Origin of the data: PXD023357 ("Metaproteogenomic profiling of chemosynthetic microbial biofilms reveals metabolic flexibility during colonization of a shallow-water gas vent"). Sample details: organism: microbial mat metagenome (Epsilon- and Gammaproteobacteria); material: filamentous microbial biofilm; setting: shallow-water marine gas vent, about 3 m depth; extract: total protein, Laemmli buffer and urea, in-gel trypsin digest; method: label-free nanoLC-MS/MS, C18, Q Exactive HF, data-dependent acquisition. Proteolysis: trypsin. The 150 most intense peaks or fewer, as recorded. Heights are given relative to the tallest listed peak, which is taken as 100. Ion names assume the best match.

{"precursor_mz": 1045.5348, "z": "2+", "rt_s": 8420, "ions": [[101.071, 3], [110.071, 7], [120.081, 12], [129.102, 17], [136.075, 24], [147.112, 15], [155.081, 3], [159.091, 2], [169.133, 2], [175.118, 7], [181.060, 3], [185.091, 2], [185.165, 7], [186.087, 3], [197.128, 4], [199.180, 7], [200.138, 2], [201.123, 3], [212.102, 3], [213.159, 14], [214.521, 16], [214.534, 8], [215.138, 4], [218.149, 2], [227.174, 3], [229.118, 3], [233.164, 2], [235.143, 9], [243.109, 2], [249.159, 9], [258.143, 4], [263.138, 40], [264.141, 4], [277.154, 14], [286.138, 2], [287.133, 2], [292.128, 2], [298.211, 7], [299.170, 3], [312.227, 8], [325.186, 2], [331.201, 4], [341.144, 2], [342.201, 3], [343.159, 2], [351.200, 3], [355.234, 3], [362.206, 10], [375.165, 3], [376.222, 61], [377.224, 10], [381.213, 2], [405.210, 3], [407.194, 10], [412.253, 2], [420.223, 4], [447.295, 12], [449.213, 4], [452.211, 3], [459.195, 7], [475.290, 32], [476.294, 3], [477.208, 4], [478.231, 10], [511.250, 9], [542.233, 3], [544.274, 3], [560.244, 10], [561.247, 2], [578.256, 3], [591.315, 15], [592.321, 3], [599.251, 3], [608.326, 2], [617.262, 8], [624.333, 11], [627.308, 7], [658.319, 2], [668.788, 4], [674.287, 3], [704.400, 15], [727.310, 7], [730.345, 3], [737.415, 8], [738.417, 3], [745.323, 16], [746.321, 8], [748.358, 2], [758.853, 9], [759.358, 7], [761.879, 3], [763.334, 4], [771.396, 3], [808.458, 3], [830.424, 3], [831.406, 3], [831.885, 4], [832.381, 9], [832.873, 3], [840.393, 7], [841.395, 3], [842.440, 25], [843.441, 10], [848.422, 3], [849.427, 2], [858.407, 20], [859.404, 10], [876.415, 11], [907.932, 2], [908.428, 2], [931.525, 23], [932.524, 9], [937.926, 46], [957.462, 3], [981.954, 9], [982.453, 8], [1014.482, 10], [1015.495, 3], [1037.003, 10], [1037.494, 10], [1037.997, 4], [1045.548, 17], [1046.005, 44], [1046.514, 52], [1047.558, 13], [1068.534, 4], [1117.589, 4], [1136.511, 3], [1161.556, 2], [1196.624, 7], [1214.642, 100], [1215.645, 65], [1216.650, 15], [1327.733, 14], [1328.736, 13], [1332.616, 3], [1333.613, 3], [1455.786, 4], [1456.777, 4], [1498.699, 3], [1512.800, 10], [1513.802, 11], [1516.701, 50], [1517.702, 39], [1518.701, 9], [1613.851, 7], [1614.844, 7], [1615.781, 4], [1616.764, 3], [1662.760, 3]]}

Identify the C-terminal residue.
K, that is, lysine.

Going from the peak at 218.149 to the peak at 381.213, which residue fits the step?
Delta = 163.064; match: tyrosine (Y) (residue mass 163.063).

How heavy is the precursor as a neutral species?
2089.055 Da, the result of (m/z minus 1.00728) times 2.

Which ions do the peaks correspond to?
376.22 [b(3)], 1516.70 [y(15)], 263.14 [b(2)], 1517.70 [y(15) isotope], 475.29 [b(4)], 842.44 [y(8)], 136.08 [immonium Y], 129.10 [y(1)-H2O], 147.11 [y(1)], 447.30 [a(4)], 120.08 [immonium F], 377.22 [b(3) isotope], 1014.48 [y(10)], 560.24 [internal PSGNFG], 843.44 [y(8) isotope], 235.14 [a(2)], 1518.70 [y(15) 2nd isotope], 758.85 [y(15)++], 312.23 [internal LVV], 759.36 [y(15)++ isotope], 1615.78 [y(16)], 264.14 [b(2) isotope], 1332.62 [y(13)], 201.12 [y(2)-NH3], 476.29 [b(4) isotope], 1333.61 [y(13) isotope], 1498.70 [y(15)-H2O], 299.17 [internal ALGG], 957.46 [y(9)], 771.40 [y(7)], 544.27 [y(4)], 200.14 [y(2)-H2O], 1161.56 [y(11)], 218.15 [y(2)], 658.32 [y(6)], 381.21 [y(3)], 561.25 [internal PSGNFG isotope]

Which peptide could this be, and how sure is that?
1. VYLVVPSGNFGN(+0.98)ALGGYYAK, secure

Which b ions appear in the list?
b2, b3 and b4.

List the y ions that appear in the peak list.
y1, y2, y3, y4, y6, y7, y8, y9, y10, y11, y13, y15 and y16.

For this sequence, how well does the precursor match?
Calculated m/z: 1045.5333; error: +1.4 ppm.

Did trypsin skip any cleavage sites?
No missed sites.